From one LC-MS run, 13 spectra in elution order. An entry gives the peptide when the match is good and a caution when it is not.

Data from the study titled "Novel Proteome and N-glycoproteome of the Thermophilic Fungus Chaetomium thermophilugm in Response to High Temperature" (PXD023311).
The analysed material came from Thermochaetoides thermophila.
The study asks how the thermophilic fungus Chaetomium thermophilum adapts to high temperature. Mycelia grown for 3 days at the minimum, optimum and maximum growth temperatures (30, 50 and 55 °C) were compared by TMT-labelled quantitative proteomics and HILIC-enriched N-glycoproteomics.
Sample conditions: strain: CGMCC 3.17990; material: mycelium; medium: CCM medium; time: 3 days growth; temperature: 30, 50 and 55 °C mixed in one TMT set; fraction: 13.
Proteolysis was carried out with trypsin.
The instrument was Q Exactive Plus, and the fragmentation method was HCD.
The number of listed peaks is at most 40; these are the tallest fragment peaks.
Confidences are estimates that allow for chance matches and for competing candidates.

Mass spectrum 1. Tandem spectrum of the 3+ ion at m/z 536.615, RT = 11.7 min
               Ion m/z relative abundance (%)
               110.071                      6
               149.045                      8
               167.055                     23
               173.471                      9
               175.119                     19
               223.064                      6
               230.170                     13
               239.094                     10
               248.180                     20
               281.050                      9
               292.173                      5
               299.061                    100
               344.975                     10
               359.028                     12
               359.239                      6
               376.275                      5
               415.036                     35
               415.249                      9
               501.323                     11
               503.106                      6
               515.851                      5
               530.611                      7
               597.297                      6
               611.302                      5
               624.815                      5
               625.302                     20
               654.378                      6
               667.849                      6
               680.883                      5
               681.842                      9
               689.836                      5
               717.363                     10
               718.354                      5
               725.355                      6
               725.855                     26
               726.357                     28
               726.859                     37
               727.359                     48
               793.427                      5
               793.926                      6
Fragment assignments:
175.119 y1 +R
359.239 y3 +LA
597.297 y5 +SE(na)
415.249 b2 +(tmt)-GQ
654.378 b5 +PAA
530.611 parent-H2O+++
230.170 whole tag
Leading candidate: (tmt)-GQPAAAAAGSSELAR and a sodium ion in place of a proton (+21.982 Da), position not fixed by the fragments - 40%
Precursor neutral mass: 1606.823 Da

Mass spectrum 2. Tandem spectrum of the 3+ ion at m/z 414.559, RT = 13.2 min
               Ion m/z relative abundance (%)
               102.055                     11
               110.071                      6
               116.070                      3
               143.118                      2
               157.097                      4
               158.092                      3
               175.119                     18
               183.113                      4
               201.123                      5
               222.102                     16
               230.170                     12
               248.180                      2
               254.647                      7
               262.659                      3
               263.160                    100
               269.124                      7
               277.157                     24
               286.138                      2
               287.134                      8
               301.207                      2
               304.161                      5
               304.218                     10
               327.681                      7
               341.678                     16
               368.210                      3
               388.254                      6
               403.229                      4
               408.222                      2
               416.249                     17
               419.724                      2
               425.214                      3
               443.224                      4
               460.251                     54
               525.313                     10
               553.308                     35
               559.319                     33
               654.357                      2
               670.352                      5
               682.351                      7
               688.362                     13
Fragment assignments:
175.119 y1 +R
304.161 y2 +E
403.229 y3 +V
460.251 y4 +G
559.319 y5 +V
688.362 y6 +E
416.249 b1 +(tmt)-W
553.308 b2 +H
277.157 b2++
682.351 b3 +E
341.678 b3++
419.724 b5++ +VG
158.092 y1-NH3
287.134 y2-NH3
443.224 y4-NH3
670.352 y6-H2O
388.254 a1
525.313 a2
654.357 a3
408.222 parent-H2O+++
157.097 internal-VG
286.138 internal-EVG
102.055 immonium E
110.071 immonium H
230.170 whole tag
Leading candidate: (tmt)-WHEVGVER picked at isotope +1 - 99%
Calculated mass: 1239.6563 Da; Explained intensity: 63%; Precursor neutral mass: 1240.655 Da (M+1 peak)

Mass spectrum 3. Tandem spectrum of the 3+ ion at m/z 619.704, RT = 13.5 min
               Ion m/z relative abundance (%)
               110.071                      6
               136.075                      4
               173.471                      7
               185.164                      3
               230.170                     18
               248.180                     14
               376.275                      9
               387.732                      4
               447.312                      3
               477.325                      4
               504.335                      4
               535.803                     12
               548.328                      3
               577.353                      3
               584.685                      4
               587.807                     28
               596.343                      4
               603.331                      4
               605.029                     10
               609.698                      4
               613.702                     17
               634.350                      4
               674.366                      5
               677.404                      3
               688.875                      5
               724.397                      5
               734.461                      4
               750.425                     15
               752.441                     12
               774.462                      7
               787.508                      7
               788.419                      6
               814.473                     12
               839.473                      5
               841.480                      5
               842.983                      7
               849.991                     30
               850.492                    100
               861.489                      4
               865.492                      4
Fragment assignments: no assignments
Leading candidate: not identified
Precursor neutral mass: 1856.090 Da

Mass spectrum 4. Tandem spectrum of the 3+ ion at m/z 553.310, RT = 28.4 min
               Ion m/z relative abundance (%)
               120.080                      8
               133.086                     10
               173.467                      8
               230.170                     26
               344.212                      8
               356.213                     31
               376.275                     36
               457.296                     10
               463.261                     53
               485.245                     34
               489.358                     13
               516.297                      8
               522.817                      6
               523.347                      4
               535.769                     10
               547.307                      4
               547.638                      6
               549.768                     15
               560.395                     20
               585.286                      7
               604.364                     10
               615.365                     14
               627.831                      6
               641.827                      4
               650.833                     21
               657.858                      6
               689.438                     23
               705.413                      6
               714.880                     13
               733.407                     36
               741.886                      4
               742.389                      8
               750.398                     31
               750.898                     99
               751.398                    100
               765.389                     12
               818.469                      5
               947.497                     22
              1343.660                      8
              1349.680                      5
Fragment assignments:
376.275 y1 +K(tmt)
489.358 y2 +I
560.395 y3 +A
689.438 y4 +E
463.261 y6++ +VD(na)
657.858 y9++ +LFE
344.212 b1 +(tmt)-N
457.296 b2 +L
604.364 b3 +F
733.407 b4 +E
705.413 a4
547.307 parent-H2O+++
547.638 parent-NH3+++
120.080 immonium F
230.170 whole tag
Leading candidate: (tmt)-NLFEVDEAIK(tmt) and a sodium ion in place of a proton (+21.982 Da), position not fixed by the fragments - 90%
Precursor neutral mass: 1656.908 Da

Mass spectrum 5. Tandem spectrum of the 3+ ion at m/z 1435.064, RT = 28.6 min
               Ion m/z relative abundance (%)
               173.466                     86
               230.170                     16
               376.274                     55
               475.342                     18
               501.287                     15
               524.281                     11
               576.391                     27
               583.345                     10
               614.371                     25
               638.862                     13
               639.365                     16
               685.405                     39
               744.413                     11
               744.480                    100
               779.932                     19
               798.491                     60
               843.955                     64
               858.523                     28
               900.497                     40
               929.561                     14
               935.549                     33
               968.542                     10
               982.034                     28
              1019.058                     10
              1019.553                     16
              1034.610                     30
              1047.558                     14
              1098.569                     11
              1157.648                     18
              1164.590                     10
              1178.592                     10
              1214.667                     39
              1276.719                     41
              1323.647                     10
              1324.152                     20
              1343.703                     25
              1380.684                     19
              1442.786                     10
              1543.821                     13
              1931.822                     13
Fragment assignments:
376.274 y1 +K(tmt)
475.342 y2 +V
576.391 y3 +T
744.480 y5 +PA
858.523 y6 +N
929.561 y7 +A
1157.648 y10 +GGN
1214.667 y11 +G
1343.703 y12 +E
1442.786 y13 +V
1543.821 y14 +T
501.287 b3 +(tmt)-AEA
614.371 b4 +I
685.405 b5 +A
798.491 b6 +L
935.549 b7 +H
1034.610 b8 +V
1276.719 b11 +GGQ
638.862 b11++
744.413 b14++ +PGG
779.932 b15++ +A
843.955 b16++ +Q
900.497 b17++ +L
982.034 b18++ +Y
1047.558 b19++ +M
1324.152 b23++
1380.684 b24++ +L
524.281 internal-PGGAQL
230.170 whole tag
639.365 b11++ isotope
Leading candidate: (tmt)-AEAIALHVGGQPGGAQLYMTC(cam)YQ(deam)LTVEGGGNANPATVK(tmt) - 80% / (tmt)-AEAIALHVGGQPGGAQLYMTC(cam)YQLTVEGGGNANPATVK(tmt) picked at isotope +1 - 10%
The extra dalton could be deamidation or an isotope peak.
Precursor neutral mass: 4302.170 Da

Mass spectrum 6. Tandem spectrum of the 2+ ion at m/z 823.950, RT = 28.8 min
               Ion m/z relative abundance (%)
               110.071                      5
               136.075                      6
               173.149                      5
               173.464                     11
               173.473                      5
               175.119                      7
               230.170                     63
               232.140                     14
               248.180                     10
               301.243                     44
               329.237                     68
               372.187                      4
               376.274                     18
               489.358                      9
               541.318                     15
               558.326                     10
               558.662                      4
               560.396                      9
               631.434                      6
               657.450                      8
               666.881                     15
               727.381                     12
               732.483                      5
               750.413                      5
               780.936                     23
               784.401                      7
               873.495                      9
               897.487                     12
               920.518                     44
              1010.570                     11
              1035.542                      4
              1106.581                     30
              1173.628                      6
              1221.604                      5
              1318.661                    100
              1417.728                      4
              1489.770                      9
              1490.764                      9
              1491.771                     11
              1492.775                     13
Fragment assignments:
175.119 y1 +R
232.140 y2 +G
750.413 y6
920.518 y8 +GI
1035.542 y9 +N(deam)
1106.581 y10 +A
1221.604 y11 +D
1318.661 y12 +P
329.237 b1 +(tmt)-V
541.318 b3 +PD
727.381 b5 +AN(deam)
784.401 b6 +G
897.487 b7 +I
1010.570 b8 +L
1173.628 b9 +Y
301.243 a1
136.075 immonium Y
230.170 whole tag
Leading candidate: (tmt)-VPDAN(deam)GILYLEGR - 99%
Calculated mass: 1645.8878 Da; Explained intensity: 69%; Precursor neutral mass: 1645.885 Da

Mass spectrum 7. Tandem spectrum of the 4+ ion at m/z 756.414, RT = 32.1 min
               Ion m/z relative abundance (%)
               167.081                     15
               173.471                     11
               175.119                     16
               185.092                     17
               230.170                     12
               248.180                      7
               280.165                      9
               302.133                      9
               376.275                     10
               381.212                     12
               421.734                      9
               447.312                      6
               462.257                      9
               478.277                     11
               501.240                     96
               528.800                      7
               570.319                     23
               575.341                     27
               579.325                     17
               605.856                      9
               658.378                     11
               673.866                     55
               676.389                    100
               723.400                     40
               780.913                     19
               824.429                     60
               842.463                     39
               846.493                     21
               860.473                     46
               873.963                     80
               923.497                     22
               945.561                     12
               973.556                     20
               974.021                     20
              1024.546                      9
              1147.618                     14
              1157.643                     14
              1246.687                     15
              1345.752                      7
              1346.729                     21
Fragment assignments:
175.119 y1 +R
501.240 y4 +PND
1346.729 y9
673.866 y9++
723.400 y10++ +V
780.913 y11++ +D
824.429 y12++ +S
873.963 y13++ +V
923.497 y14++ +V
974.021 y15++ +T
1024.546 y16++ +T
462.257 b2 +(tmt)-MT
575.341 b3 +I
676.389 b4 +T
860.473 b6 +PS
973.556 b7 +L
658.378 b4-H2O
842.463 b6-H2O
1157.643 b9-H2O
945.561 a7
167.081 internal-PS-H2O
185.092 internal-PS
302.133 internal-VSD
846.493 internal-PYLK(tmt)D
230.170 whole tag
Leading candidate: (tmt)-MTITPSLTTVVSDVPYLK(tmt)DPNDR picked at isotope +2 - 99%
Calculated mass: 3019.6306 Da; Explained intensity: 82%; Precursor neutral mass: 3021.627 Da (M+2 peak)

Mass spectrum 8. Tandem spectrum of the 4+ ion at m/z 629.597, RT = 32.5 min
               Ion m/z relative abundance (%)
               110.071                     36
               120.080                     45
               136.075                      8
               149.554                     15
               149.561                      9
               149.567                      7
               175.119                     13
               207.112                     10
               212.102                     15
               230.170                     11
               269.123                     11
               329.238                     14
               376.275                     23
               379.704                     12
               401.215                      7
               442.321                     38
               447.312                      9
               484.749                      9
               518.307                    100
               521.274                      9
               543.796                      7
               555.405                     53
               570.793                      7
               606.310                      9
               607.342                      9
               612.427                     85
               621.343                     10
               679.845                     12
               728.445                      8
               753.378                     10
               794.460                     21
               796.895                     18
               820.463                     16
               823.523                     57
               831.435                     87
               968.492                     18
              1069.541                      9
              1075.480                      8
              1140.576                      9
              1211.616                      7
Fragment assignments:
175.119 y1 +R
518.307 y4 +PFV
831.435 y7 +PTD
968.492 y8 +H
484.749 y8++
1069.541 y9 +T
1140.576 y10 +A
570.793 y10++
1211.616 y11 +A
606.310 y11++
679.845 y12++ +F
753.378 y13++ +F
796.895 y14++ +S
329.238 b1 +(tmt)-V
442.321 b2 +L
555.405 b3 +I
612.427 b4 +G
823.523 b6 +PN
212.102 internal-PN
269.123 internal-GPN
110.071 immonium H
120.080 immonium F
230.170 whole tag
Leading candidate: (tmt)-VLIGPNVSFFAATHPTDPFVR picked at isotope +1 - 99%
Calculated mass: 2513.3634 Da; Explained intensity: 78%; Precursor neutral mass: 2514.359 Da (M+1 peak)

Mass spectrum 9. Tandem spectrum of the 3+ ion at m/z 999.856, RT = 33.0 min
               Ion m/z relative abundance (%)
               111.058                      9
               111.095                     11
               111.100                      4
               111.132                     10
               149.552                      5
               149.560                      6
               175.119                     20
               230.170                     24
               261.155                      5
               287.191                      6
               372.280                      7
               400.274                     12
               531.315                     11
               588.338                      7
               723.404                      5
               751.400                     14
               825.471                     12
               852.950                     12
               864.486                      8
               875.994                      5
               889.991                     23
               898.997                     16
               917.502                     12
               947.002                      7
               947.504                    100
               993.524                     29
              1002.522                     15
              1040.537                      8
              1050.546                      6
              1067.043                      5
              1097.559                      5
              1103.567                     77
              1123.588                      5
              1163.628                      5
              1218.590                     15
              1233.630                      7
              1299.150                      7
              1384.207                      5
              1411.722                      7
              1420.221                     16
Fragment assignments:
175.119 y1 +R
917.502 y9
1103.567 y11 +GE
1218.590 y12 +N(deam)
852.950 y14++ +K(tmt)E
1002.522 y17++ +GLE
1067.043 y18++ +E
1123.588 y19++ +L
1233.630 y21++ +GY
1299.150 y22++ +M
287.191 b1 +(tmt)-G
400.274 b2 +L
531.315 b3 +M
588.338 b4 +G
751.400 b5 +Y
864.486 b6 +L
993.524 b7 +E
1050.546 b8 +G
1163.628 b9 +L
825.471 b11++ +EK(tmt)
889.991 b12++ +E
947.504 b13++ +N(deam)
1040.537 b15++ +GE
1097.559 b17++ +GG
1411.722 b23++
372.280 a2
723.404 a5
230.170 whole tag
Leading candidate: (tmt)-GLMGYLEGLEK(tmt)EN(deam)GEGGVSTVLER picked at isotope +1 - 90%
Calculated mass: 2995.5578 Da; Explained intensity: 82%; Precursor neutral mass: 2996.546 Da (M+1 peak)

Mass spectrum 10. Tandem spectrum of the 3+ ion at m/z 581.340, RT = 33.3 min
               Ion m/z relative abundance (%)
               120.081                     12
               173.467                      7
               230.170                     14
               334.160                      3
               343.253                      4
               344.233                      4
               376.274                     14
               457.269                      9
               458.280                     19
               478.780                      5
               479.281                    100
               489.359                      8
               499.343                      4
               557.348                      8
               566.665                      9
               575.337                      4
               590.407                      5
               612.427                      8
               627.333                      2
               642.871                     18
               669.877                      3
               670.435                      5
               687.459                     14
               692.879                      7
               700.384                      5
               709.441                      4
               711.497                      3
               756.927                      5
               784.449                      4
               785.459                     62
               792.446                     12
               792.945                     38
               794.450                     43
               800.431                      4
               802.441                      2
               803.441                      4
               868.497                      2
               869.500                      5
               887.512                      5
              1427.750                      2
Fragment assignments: no assignments
Leading candidate: none found
Precursor neutral mass: 1740.998 Da

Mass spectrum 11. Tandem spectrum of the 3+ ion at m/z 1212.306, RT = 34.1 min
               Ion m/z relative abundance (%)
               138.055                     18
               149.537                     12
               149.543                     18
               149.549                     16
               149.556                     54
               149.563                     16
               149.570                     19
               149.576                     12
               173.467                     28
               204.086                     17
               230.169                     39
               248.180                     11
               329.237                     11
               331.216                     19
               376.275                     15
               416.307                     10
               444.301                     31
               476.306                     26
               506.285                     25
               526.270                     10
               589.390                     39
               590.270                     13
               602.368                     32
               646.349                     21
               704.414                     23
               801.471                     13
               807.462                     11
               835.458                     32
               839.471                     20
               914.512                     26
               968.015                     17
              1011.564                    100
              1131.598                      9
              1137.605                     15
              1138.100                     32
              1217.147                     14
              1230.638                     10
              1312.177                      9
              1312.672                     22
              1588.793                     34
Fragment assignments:
376.275 y1 +K(tmt)
602.368 y3 +PE
914.512 y6 +PNT
1011.564 y7 +P
506.285 y7++
329.237 b1 +(tmt)-V
476.306 b2 +F
589.390 b3 +I
801.471 b5 +PD
839.471 b10++
968.015 b12++ +PC(cam)
1137.605 b15++ +PIE
1230.638 b16++ +W
1312.177 b17++ +Y
230.169 whole tag
1138.100 b15++ isotope
1312.672 b17++ isotope
Leading candidate: (tmt)-VFIPDWFK(tmt)GEPC(cam)PIEWYPPNTPEK(tmt) picked at isotope +1 - 99%
Calculated mass: 3632.8986 Da; Explained intensity: 50%; Precursor neutral mass: 3633.896 Da (M+1 peak)

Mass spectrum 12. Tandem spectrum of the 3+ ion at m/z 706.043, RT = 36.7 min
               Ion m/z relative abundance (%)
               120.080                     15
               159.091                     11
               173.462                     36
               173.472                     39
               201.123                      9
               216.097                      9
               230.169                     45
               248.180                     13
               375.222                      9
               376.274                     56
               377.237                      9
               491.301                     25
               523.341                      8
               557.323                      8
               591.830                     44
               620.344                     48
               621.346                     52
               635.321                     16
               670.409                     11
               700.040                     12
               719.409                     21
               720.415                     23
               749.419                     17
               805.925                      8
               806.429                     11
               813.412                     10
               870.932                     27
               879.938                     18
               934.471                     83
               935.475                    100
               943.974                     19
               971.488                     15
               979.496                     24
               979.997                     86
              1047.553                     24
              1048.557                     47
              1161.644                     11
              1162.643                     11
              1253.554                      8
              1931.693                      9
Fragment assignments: no assignments
Leading candidate: not identified
Precursor neutral mass: 2115.107 Da

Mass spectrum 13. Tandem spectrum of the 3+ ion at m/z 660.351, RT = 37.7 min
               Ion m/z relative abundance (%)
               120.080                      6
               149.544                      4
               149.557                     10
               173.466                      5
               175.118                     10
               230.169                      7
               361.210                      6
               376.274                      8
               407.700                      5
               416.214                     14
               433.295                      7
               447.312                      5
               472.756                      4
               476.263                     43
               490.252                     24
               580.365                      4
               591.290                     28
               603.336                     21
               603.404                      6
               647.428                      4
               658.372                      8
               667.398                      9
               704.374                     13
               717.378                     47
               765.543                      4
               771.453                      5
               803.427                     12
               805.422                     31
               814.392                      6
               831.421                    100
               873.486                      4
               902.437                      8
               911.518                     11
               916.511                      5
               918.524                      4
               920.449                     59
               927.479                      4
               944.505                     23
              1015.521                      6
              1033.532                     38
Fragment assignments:
175.118 y1 +R
476.263 y4 +GLM
591.290 y5 +D
704.374 y6 +I
805.422 y7 +T
920.449 y8 +D
1033.532 y9 +L
361.210 b1 +(tmt)-M
490.252 b2 +E
603.336 b3 +L
717.378 b4 +N
831.421 b5 +N
944.505 b6 +L
902.437 y8-H2O
1015.521 y9-H2O
814.392 b5-NH3
927.479 b6-NH3
803.427 a5
916.511 a6
230.169 whole tag
Leading candidate: (tmt)-MELNNLLDTIDGLMR picked at isotope +2 - 99%
Calculated mass: 1976.0274 Da; Explained intensity: 79%; Precursor neutral mass: 1978.031 Da (M+2 peak)